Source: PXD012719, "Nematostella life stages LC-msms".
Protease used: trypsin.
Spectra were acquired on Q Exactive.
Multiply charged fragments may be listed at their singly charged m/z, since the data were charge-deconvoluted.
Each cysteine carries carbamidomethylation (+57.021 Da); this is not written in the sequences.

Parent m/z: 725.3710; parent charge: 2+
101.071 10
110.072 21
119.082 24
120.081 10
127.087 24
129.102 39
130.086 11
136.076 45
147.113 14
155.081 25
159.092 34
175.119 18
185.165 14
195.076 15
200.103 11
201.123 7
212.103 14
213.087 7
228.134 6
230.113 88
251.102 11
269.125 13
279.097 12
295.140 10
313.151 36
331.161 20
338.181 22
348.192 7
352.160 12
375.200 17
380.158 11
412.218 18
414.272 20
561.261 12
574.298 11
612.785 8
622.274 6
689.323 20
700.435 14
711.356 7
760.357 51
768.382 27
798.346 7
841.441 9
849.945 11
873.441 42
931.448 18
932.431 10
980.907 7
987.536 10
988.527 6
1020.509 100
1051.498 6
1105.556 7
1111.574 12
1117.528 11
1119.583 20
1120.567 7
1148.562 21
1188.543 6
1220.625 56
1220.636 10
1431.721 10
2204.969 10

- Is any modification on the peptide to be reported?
  No modifications to list.

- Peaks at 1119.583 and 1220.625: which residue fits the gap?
  That is a gap of 101.042, so it matches threonine (T) (residue mass 101.048).

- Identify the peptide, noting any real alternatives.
  TQTVFLAQADAER
Posterior probability: 99%

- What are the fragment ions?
  175.119 y1 +R | 375.200 y3 +AE | 561.261 y5 +AD | 689.323 y6 +Q | 760.357 y7 +A | 873.441 y8 +L | 1020.509 y9 +F | 1119.583 y10 +V | 1220.625 y11 +T | 230.113 b2 +TQ | 331.161 b3 +T | 212.103 b2-H2O | 213.087 b2-NH3 | 313.151 b3-H2O | 412.218 b4-H2O | 200.103 int AQ | 201.123 int TV | 348.192 int TVF | 101.071 Imm-Q | 120.081 Imm-F

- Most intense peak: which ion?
  That's y9 at m/z 1020.509, in other words the last 9 residues (FLAQADAER), charge 1+.

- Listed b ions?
  b2 and b3.

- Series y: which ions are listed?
  y1, y3, y5, y6, y7, y8, y9, y10 and y11.